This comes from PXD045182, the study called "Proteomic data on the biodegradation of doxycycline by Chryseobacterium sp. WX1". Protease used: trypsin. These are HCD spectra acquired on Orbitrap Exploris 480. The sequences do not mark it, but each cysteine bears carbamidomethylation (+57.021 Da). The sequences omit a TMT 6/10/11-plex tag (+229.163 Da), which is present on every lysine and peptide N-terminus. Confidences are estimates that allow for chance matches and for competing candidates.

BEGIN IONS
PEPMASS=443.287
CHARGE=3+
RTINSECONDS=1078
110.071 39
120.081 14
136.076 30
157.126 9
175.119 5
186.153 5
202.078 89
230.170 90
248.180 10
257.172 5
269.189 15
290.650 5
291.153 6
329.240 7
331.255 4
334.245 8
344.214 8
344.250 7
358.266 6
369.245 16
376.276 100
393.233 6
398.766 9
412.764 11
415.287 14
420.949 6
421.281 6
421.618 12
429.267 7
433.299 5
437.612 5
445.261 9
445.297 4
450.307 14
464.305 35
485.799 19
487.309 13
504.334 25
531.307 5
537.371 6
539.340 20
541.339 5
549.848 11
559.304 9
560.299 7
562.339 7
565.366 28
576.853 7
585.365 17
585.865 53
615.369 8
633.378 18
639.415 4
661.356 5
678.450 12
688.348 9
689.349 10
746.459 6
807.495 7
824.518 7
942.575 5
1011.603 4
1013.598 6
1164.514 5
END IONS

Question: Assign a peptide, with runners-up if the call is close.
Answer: RPVLEQK
Certainty: very high

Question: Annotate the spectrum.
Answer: 376.276: y1 | 230.170: tag ion | 565.366: b3-NH3 | 504.334: y2 | 633.378: y3 | 487.309: y2-NH3 | 678.450: b4-NH3 | 412.764: b5(2+) | 615.369: y3-H2O | 807.495: b5-NH3 | 824.518: b5 | 358.266: y1-H2O | 746.459: y4 | 942.575: y6 | 437.612: precursor-NH3(3+)